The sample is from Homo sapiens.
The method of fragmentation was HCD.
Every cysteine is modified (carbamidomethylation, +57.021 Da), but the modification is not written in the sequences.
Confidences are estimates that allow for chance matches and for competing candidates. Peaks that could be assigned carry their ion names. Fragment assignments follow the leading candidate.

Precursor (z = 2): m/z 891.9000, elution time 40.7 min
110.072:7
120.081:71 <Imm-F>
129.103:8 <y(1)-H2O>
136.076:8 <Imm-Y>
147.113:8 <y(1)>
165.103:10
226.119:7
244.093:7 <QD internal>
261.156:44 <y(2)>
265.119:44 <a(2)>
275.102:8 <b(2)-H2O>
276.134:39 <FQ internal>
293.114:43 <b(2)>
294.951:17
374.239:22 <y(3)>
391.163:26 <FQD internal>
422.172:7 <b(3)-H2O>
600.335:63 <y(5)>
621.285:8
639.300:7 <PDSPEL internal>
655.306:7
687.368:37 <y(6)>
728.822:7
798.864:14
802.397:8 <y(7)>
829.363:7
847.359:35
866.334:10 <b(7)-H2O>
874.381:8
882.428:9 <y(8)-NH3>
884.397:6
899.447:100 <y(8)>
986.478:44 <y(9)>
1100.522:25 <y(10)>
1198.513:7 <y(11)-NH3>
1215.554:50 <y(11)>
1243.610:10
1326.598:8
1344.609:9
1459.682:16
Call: EYFQDNSPDSPELNK
Estimated confidence: 99%
Other candidates: -
PTMs: none
Molecular formula: C77H111N19O30
Monoisotopic mass: 1781.7744 Da
Error: +6.2 ppm
Explained intensity: 80%
Backbone bonds with an ion: 11 of 14
Protein: Exocyst complex component 7 (EXOC7, Q9UPT5)
Position in protein: 124-138